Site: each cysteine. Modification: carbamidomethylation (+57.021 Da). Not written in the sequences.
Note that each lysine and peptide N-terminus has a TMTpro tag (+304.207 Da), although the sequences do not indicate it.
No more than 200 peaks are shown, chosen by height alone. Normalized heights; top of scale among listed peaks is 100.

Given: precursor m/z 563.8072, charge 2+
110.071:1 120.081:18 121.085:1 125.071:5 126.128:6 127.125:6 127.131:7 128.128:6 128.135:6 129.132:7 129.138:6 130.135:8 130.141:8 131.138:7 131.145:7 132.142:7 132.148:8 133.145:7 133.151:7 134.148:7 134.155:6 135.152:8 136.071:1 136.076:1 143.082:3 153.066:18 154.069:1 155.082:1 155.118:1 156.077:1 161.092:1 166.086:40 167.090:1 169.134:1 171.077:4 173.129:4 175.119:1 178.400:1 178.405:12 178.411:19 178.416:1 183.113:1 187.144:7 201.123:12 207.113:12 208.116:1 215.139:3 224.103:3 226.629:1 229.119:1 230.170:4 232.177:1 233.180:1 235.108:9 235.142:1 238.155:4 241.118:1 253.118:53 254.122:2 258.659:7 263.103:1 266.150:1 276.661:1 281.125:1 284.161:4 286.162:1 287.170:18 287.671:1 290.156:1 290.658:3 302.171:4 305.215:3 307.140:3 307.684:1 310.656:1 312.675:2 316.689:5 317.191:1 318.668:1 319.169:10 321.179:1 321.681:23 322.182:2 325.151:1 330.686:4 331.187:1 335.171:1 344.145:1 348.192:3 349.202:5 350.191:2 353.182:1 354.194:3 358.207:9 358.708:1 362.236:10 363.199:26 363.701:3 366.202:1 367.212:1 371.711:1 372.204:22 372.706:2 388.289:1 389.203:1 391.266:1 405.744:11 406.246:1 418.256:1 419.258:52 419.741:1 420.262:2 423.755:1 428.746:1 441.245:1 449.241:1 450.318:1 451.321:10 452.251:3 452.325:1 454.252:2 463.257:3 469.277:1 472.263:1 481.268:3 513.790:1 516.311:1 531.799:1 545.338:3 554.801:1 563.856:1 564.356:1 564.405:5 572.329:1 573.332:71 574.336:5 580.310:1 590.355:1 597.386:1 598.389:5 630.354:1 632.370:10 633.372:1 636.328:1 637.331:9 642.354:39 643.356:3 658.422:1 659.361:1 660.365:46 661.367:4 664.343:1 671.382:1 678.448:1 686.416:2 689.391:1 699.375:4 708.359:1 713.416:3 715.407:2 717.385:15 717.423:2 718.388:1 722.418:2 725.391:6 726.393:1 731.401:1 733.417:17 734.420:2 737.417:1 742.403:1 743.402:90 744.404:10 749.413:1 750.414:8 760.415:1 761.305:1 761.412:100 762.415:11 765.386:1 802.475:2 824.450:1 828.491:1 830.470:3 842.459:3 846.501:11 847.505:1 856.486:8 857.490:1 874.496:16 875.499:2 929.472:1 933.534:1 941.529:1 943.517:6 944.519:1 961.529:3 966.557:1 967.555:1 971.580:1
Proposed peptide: GGPGSTLSF
Conf.: almost certain, 99%
Elemental formula: C44[13C]7H80N10[15N]2O16
Calculated mass: 1125.5991 Da
Bond coverage: 8 of 8
From protein: Telomerase RNA component interacting RNase (TRIR, Q9BQ61)
Taxon: Homo sapiens
Measured neutral mass: 1125.600 Da
Specificity: one end was not made by the enzyme
Peak assignments: 761.41 is b6 | 743.40 is b6-H2O | 573.33 is b4 | 253.12 is y2 | 419.26 is b2 | 660.37 is b5 | 166.09 is y1 | 642.35 is b5-H2O | 120.08 is immonium F | 733.42 is a6 | 874.50 is b7 | 201.12 is internal LS | 762.42 is b6 iso1 | 846.50 is a7 | 744.40 is b6-H2O iso1 | 632.37 is a5 | 362.24 is b1 | 235.11 is y2-H2O | 856.49 is b7-H2O | 130.14 is tag reporter | 132.15 is tag reporter | 135.15 is tag reporter | 130.14 is tag reporter | 129.13 is tag reporter | 133.15 is tag reporter | 131.15 is tag reporter | 134.15 is tag reporter | 187.14 is internal TL-CO | 133.15 is tag reporter | 131.14 is tag reporter | 132.14 is tag reporter | 127.13 is tag reporter | 134.16 is tag reporter | 129.14 is tag reporter | 128.14 is tag reporter | 128.13 is tag reporter | 126.13 is tag reporter | 127.13 is tag reporter | 943.52 is b8-H2O | 574.34 is b4 iso1 | 661.37 is b5 iso1 | 173.13 is internal LS-CO | 284.16 is internal STL-H2O | 302.17 is internal STL | 348.19 is y3-H2O | 305.22 is cleaved tag | 215.14 is internal TL | 643.36 is b5-H2O iso1 | 961.53 is b8 | 545.34 is a4 | 254.12 is y2 iso1 | 420.26 is b2 iso1 | 875.50 is b7 iso1 | 734.42 is a6 iso1 | 857.49 is b7-H2O iso1 | 183.11 is internal LS-H2O | 167.09 is y1 iso1 | 366.20 is y3 | 847.51 is a7 iso1 | 933.53 is a8 | 516.31 is b3 | 389.20 is internal STLS | 708.36 is y7 | 944.52 is b8-H2O iso1 | 554.80 is precursor-H2O²⁺ | 449.24 is y4-H2O | 633.37 is a5 iso1 | 155.08 is internal GP | 121.09 is immonium F iso1 | 765.39 is y8 | 391.27 is a2

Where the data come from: The analysed material came from Homo sapiens. Peptides were generated by digestion with trypsin. The measurements used Orbitrap Fusion Lumos as the mass spectrometer and HCD for fragmentation.